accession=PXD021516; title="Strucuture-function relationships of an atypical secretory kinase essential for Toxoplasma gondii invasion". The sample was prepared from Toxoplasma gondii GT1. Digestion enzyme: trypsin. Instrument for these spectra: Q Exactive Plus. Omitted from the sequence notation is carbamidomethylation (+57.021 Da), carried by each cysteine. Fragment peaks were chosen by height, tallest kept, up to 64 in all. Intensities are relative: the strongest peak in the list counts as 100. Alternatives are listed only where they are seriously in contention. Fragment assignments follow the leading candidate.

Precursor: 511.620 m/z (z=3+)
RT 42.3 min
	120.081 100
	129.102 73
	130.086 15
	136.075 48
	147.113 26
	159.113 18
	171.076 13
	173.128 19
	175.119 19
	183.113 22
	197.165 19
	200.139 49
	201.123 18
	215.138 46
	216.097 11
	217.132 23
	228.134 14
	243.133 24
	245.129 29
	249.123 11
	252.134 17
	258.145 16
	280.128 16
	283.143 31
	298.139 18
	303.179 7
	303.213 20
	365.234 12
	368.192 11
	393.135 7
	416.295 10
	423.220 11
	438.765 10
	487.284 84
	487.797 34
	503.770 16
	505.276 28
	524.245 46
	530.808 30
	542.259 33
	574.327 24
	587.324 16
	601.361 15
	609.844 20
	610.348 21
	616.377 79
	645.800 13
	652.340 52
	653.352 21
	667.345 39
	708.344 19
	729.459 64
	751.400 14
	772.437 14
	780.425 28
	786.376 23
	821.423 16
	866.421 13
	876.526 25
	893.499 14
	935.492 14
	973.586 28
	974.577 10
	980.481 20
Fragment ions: imm(F) at 120.081; y1-H2O at 129.102; y1-NH3 at 130.086; y1 at 147.113; y3-NH3²⁺ at 200.139; b2 at 216.097; int SVA at 258.145; b3-NH3 at 298.139; y2 at 303.213; y6²⁺ at 365.234; b4-H2O at 368.192; y3 at 416.295; y7²⁺ at 438.765; y9²⁺ at 530.808; b6-H2O at 542.259; y10²⁺ at 574.327; y11²⁺ at 609.844; y11²⁺ M+1 at 610.348; y5 at 616.377; y6 at 729.459; b8-H2O at 786.376; y7 at 876.526; y8 at 973.586
Sequence: QSVASSPFLEALRK (0.99)
PTMs: none; Calculated monoisotopic mass: 1531.8358 Da; Intensity explained: 43%; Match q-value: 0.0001; Source protein: Heat shock protein HSP90 (TGGT1_288380, A0A125YVB6); Precursor neutral mass: 1531.838 Da